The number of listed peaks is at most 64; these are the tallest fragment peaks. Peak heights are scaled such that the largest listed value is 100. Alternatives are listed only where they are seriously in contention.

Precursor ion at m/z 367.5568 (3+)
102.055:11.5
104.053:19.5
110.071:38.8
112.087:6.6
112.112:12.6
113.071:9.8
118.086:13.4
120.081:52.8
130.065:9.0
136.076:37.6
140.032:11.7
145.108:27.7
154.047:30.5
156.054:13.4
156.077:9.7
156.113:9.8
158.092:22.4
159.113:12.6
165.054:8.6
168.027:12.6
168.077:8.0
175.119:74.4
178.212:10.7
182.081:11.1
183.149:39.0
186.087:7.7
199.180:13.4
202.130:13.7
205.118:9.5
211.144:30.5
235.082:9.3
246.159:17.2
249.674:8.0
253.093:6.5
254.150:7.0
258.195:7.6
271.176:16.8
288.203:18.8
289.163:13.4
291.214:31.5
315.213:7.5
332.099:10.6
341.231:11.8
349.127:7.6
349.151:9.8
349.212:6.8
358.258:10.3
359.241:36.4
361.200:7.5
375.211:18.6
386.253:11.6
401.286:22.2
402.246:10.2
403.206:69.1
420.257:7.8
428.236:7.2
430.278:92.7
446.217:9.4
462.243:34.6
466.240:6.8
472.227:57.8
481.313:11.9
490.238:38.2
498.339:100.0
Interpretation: (itraq4)-GSNSLPLLR
How sure: confident
Molecular formula: C45[13C]3H85N14[15N]O14 | Theoretical neutral mass: 1099.6471 Da | Precursor error: +1.3 ppm | Share of listed intensity explained: 42% | Cleavages seen: 8 of 8 | Source protein: Transmembrane protein 33 (Tmem33, Q9CR67) | Protein's organism: Mus musculus | Observed mass: 1099.649 Da
Ion assignments:
102.055:11.5 <?>
104.053:19.5 <?>
110.071:38.8 <?>
112.087:6.6 <Imm-R-NH3>
112.112:12.6 <?>
113.071:9.8 <?>
118.086:13.4 <?>
120.081:52.8 <?>
130.065:9.0 <?>
136.076:37.6 <?>
140.032:11.7 <?>
145.108:27.7 <whole tag>
154.047:30.5 <?>
156.054:13.4 <?>
156.077:9.7 <?>
156.113:9.8 <?>
158.092:22.4 <y1-NH3>
159.113:12.6 <?>
165.054:8.6 <?>
168.027:12.6 <?>
168.077:8.0 <?>
175.119:74.4 <y1>
178.212:10.7 <?>
182.081:11.1 <?>
183.149:39.0 <?>
186.087:7.7 <?>
199.180:13.4 <?>
202.130:13.7 <b1>
205.118:9.5 <?>
211.144:30.5 <?>
235.082:9.3 <?>
246.159:17.2 <?>
249.674:8.0 <y4 2+>
253.093:6.5 <?>
254.150:7.0 <?>
258.195:7.6 <?>
271.176:16.8 <y2-NH3>
288.203:18.8 <y2>
289.163:13.4 <b2>
291.214:31.5 <?>
315.213:7.5 <?>
332.099:10.6 <?>
341.231:11.8 <?>
349.127:7.6 <?>
349.151:9.8 <?>
349.212:6.8 <?>
358.258:10.3 <?>
359.241:36.4 <?>
361.200:7.5 <?>
375.211:18.6 <a3>
386.253:11.6 <?>
401.286:22.2 <y3>
402.246:10.2 <?>
403.206:69.1 <b3>
420.257:7.8 <?>
428.236:7.2 <?>
430.278:92.7 <?>
446.217:9.4 <?>
462.243:34.6 <a4>
466.240:6.8 <?>
472.227:57.8 <b4-H2O>
481.313:11.9 <y4-NH3>
490.238:38.2 <b4>
498.339:100.0 <y4>

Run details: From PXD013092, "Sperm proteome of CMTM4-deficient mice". Species: Mus musculus. Recorded for this sample: material: sperm; itraq mix: Cmtm4 knockout and wild type. The enzyme used for digestion was trypsin. The instrument was Q Exactive.